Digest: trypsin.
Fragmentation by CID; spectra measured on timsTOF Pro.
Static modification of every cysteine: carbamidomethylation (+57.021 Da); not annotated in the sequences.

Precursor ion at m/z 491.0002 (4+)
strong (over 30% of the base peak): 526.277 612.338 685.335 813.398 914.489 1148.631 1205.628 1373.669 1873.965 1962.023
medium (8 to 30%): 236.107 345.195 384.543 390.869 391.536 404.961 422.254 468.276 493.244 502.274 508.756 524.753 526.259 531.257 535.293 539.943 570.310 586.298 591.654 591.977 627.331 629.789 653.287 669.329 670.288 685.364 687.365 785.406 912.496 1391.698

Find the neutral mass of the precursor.
Taking the proton mass 1.00728 off the m/z and then multiplying by 4 gives 1959.972 Da.

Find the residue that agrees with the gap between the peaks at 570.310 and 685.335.
The gap amounts to 115.025; the matching residue is aspartate (D) at residue mass 115.027.

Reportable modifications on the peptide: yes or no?
Nope.

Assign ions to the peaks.
y5 493.24
y9 914.49
y10²⁺ 526.28
y12 1205.63
y14 1391.70
y16⁴⁺ 404.96
y18 1873.97
b3 345.20
b5 570.31
b6 685.34
b8 813.40
a8 785.41
internal-ARPP 422.25

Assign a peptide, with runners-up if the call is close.
1. STRPQDAGPHARPPSSSGR (prob. 99%)